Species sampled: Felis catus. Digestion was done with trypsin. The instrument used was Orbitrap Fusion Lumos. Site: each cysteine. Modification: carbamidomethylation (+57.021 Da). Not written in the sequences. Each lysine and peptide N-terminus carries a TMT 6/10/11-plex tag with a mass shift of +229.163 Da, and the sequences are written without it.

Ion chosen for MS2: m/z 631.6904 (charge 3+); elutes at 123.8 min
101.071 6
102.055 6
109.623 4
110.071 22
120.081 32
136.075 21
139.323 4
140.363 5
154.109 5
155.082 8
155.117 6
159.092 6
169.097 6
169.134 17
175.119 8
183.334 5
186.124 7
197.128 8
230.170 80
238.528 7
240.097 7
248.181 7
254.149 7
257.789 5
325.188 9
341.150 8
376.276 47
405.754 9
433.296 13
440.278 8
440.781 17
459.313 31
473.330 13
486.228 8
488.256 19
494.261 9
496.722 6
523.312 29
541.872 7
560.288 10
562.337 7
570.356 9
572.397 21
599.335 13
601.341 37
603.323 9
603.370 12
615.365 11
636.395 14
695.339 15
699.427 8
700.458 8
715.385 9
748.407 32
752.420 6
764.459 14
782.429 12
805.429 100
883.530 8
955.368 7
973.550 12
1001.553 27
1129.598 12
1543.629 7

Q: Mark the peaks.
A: 376.276 [y1], 523.312 [y2], 636.395 [y3], 764.459 [y4], 488.256 [b2], 601.341 [b3], 748.407 [b4], 805.429 [b5], 1001.553 [b7], 459.313 [y2-64], 572.397 [y3-64], 700.458 [y4-64], 973.550 [a7], 254.149 [internal-GPV], 325.188 [internal-PVQ], 101.071 [immonium Q], 102.055 [immonium E], 120.081 [immonium F], 230.170 [tag ion]

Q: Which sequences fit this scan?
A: EEIFGPVQQIM(ox)K
Estimated confidence: 99%

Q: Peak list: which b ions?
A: b2, b3, b4, b5 and b7.